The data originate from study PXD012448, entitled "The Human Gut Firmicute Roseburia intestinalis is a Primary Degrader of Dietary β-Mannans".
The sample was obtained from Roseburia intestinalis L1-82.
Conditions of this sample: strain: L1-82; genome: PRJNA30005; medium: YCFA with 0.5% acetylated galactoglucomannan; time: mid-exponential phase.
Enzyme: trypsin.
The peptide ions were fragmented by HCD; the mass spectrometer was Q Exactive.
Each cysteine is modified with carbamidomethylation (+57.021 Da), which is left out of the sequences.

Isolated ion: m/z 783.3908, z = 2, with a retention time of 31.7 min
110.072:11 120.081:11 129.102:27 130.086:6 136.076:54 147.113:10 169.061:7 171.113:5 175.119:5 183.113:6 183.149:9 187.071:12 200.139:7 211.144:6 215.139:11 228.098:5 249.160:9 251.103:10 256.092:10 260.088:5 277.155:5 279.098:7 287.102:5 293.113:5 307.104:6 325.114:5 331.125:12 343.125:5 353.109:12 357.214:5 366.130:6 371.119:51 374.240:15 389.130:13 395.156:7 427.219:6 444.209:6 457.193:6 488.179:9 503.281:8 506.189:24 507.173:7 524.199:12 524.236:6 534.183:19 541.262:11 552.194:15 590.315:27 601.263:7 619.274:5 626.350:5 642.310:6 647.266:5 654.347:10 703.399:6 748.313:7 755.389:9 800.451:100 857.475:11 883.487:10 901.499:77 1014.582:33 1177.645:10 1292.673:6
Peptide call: EGSDYITPISENIK
Confidence: firm, 99%
Alternatives: none in contention
Mods: none | Elemental formula: C68H108N16O26 | Theoretical neutral mass: 1564.7621 Da | Error: +3.2 ppm | Intensity explained: 77% | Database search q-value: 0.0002 | Protein match: Anti-sigma-V factor RsiV (rsiV, C7G713) | Organism: Roseburia intestinalis
Annotation:
129.102  y1-H2O
130.086  y1-NH3
136.076  imm. Y
147.113  y1
169.061  b2-H2O
183.149  int. PI-CO
187.071  b2
211.144  int. PI
215.139  int. IT
249.160  int. YI-CO
251.103  int. DY-CO
256.092  b3-H2O
260.088  int. GSD
277.155  int. YI
279.098  int. DY
331.125  int. SEN
357.214  y3-NH3
366.130  int. SDY
371.119  b4-H2O
374.240  y3
389.130  b4
427.219  int. PISE
444.209  int. ISEN
503.281  y4
524.199  a5
534.183  b5-H2O
541.262  int. PISEN
552.194  b5
590.315  y5
647.266  b6-H2O
654.347  int. PISENI
703.399  y6
748.313  b7-H2O
800.451  y7
883.487  y8-H2O
901.499  y8
1014.582  y9
1177.645  y10
1292.673  y11